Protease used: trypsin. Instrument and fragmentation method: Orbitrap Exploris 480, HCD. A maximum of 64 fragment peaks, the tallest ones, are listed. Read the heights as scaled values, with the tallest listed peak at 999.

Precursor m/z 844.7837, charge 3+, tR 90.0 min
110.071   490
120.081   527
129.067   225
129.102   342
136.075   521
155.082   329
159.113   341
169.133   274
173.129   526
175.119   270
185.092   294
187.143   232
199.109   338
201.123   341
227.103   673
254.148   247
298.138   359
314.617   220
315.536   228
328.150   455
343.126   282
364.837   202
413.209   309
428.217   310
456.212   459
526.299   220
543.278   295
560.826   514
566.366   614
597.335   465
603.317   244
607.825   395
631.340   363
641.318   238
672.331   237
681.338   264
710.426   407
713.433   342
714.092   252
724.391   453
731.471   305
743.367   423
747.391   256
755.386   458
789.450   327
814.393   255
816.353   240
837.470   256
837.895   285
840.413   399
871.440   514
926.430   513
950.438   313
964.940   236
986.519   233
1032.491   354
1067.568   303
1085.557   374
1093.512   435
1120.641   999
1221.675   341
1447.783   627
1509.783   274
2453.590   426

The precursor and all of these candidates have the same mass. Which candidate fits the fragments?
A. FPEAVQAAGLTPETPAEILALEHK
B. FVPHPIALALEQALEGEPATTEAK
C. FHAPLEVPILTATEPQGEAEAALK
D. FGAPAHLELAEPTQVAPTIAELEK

Option A. Match counts for b and y ions: 15 for A, 1 for B, 0 for C and 0 for D.

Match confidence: 99%
Ions assigned:
y10	1120.64
y13	1447.78
imm. F	120.08
y10++	560.83
b9	871.44
imm. H	110.07
y5	597.34
internal-TPE	328.15
y13++	724.39
b7	743.37
y6	710.43
b11	1085.56
internal-PEA	298.14
y1-H2O	129.10
y11	1221.68
internal-EAVQ	428.22
y3	413.21
b11-H2O	1067.57
b15	1509.78
b8	814.39
b6	672.33
y19-NH3++	986.52
y4	526.30